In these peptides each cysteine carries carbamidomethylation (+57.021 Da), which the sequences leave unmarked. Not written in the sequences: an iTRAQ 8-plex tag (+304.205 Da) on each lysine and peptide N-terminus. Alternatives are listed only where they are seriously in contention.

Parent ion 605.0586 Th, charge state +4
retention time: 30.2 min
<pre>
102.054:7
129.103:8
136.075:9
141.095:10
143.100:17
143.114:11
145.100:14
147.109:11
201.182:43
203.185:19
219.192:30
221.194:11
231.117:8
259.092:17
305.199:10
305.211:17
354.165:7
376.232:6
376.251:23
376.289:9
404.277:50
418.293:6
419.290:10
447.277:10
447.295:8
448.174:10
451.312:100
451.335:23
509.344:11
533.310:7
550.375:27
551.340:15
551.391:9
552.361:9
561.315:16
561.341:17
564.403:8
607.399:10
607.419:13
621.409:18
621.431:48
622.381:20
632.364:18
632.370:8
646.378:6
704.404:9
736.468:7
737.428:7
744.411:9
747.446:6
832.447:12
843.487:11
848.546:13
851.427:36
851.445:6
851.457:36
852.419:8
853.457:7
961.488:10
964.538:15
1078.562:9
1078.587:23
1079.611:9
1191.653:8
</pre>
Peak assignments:
- 451.312: y1 +K
- 607.399: y3 +GV
- 376.251: b1 +A
- 447.295: b2 +A
- 632.364: b4 +NA
- 832.447: b6 +AE
- 961.488: b7 +E
- 419.290: a2
- 102.054: E immonium
- 305.211: cleaved tag
Best hit: AANAAEELEFETTEGVK
Est. probability: 0.90
PTMs: only the fixed ones | Calculated monoisotopic mass: 2416.2583 Da | Order not fixed by the main ion series: N3-A4, A5-E6, L8-E14, G15-V16

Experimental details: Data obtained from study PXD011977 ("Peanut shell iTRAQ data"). Derived from Arachis hypogaea. The sample: run type: fraction series; material: shell; extract: high-pH reversed-phase peptide fraction; itraq channels: mixed treatment conditions. Digested with trypsin. Note that the instrument was TripleTOF 5600.